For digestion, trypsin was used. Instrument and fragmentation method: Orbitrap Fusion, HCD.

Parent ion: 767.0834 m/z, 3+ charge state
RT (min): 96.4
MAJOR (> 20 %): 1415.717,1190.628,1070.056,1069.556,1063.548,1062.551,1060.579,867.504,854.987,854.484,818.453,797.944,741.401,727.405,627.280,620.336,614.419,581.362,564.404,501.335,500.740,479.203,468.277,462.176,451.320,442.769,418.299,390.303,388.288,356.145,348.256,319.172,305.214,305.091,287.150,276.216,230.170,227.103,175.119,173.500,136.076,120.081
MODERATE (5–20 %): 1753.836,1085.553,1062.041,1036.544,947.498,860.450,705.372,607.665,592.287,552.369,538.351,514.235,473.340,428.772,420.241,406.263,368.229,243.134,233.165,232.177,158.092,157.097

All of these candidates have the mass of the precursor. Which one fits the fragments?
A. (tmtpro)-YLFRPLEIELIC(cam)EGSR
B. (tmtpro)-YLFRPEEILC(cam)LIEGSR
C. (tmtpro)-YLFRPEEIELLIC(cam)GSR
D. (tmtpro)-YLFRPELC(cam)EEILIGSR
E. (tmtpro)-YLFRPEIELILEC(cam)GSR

Choice C, (tmtpro)-YLFRPEEIELLIC(cam)GSR.

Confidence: firm
Labelled peaks: 120.08 is imm F; 136.08 is imm Y; 158.09 is y1-NH3; 175.12 is y1; 305.09 is int(C(cam)GS); 305.21 is intact tag; 319.17 is y3; 356.15 is int(PEE); 442.77 is b4(2+); 462.18 is y4-NH3; 468.28 is b1; 479.20 is y4; 581.36 is b2; 592.29 is y5; 620.34 is b7(2+); 705.37 is y6; 741.40 is b9(2+); 797.94 is b10(2+); 818.45 is y7; 854.48 is b11(2+); 867.50 is b4-NH3; 947.50 is y8; 1060.58 is y9; 1415.72 is y12